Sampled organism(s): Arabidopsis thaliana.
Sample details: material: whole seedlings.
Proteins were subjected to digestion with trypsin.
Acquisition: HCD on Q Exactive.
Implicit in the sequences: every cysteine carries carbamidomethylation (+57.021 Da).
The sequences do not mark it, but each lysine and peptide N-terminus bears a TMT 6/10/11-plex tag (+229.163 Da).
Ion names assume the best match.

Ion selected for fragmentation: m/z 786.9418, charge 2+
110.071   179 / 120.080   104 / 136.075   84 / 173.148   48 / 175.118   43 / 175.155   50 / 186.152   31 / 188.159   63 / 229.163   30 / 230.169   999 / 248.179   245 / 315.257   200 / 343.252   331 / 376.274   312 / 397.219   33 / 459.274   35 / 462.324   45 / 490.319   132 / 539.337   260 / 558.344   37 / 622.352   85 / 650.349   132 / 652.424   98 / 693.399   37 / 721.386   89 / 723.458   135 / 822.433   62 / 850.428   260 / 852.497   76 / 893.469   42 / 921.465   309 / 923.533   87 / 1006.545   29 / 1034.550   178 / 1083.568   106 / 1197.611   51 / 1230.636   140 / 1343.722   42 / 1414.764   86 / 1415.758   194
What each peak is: {"y1 +K": 376.274, "y2 +Y": 539.337, "y3 +I": 652.424, "y4 +A": 723.458, "y5 +E": 852.497, "y6 +A": 923.533, "y7 +C": 1083.568, "y8 +F": 1230.636, "b1 +L": 343.252, "b2 +F": 490.319, "b3 +C": 650.349, "b4 +A": 721.386, "b5 +E": 850.428, "b6 +A": 921.465, "b7 +I": 1034.550, "b8 +Y": 1197.611, "a1": 315.257, "a2": 462.324, "a3": 622.352, "a4": 693.399, "a5": 822.433, "a6": 893.469, "a7": 1006.545, "immonium F": 120.080, "immonium Y": 136.075, "whole tag": 230.169}
Match: LFCAEAIYK
Confidence: 0.99
Close rivals: none found
Modifications: only the fixed ones
Share of listed intensity explained: 80%
Cleavages seen: 8 of 8
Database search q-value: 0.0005
Protein match: Ribulose bisphosphate carboxylase large chain (rbcL, O03042)
Location: 219-227
Organism: Arabidopsis thaliana